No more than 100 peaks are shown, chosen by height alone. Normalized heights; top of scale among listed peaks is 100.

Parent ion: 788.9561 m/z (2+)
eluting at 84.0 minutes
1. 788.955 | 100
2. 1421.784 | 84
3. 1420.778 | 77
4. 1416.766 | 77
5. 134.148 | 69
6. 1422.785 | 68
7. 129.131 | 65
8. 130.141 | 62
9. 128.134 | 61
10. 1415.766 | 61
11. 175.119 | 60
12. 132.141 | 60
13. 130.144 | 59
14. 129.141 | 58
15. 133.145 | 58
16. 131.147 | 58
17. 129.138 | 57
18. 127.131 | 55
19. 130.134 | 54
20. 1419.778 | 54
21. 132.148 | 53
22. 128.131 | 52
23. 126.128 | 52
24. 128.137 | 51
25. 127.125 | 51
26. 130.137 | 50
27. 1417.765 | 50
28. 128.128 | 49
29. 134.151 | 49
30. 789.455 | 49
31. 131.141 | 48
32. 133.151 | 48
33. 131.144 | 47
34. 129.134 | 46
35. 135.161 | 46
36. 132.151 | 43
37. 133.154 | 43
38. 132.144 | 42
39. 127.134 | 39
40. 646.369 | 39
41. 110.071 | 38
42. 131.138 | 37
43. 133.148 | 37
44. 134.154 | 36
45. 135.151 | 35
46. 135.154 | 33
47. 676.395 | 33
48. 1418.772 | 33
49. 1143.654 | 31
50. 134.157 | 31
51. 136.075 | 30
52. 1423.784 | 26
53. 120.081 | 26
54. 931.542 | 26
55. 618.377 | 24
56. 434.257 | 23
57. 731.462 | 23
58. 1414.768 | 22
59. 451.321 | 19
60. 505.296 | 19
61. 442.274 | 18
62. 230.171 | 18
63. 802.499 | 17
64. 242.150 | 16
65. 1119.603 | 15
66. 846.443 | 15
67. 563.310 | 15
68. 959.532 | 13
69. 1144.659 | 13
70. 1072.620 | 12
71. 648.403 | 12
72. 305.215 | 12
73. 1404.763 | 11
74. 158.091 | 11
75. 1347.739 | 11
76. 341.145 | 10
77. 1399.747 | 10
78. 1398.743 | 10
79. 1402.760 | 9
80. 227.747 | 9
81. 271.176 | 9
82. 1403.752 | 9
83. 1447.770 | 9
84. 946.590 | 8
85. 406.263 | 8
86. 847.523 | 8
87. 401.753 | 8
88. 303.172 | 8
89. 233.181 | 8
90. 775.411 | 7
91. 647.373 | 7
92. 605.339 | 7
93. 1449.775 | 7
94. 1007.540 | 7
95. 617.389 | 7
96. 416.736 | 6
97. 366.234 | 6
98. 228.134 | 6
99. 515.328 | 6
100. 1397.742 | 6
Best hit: (tmtpro)-EALLAEMGVAIR [0.99]
Calculated monoisotopic mass: 1575.8979 Da
Precursor error: -0.2 ppm
Matched intensity: 71%
Bond coverage: 9 of 11
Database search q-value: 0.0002
Taxon: Homo sapiens
Observed mass: 1575.898 Da
Residues the ladder does not order: V9-I11
Marked peaks: 788.955 (prec 2+), 134.148 (reporter), 129.131 (reporter), 130.141 (reporter), 128.134 (reporter), 175.119 (y1), 132.141 (reporter), 130.144 (reporter), 129.141 (reporter), 133.145 (reporter), 131.147 (reporter), 129.138 (reporter), 127.131 (reporter), 130.134 (reporter), 132.148 (reporter), 128.131 (reporter), 126.128 (reporter), 128.137 (reporter), 127.125 (reporter), 130.137 (reporter), 128.128 (reporter), 134.151 (reporter), 789.455 (prec 2+ iso1), 131.141 (reporter), 133.151 (reporter), 131.144 (reporter), 129.134 (reporter), 135.161 (reporter), 132.151 (reporter), 133.154 (reporter), 132.144 (reporter), 127.134 (reporter), 646.369 (y6), 131.138 (reporter), 133.148 (reporter), 134.154 (reporter), 135.151 (reporter), 135.154 (reporter), 1143.654 (y11), 134.157 (reporter), 931.542 (b6), 618.377 (b3), 434.257 (b1), 731.462 (b4), 505.296 (b2), 802.499 (b5), 1119.603 (b8), 846.443 (y8), 959.532 (y9), 1144.659 (y11 iso1), 1072.620 (y10), 305.215 (intact tag), 158.091 (y1-NH3), 271.176 (y2-NH3), 406.263 (a1), 775.411 (y7), 647.373 (y6 iso1), 228.134 (internal GVA), 515.328 (y5)

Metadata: Source organism: Homo sapiens. Recorded for this sample: material: cells. The enzyme used for digestion was trypsin. Fragmented using HCD.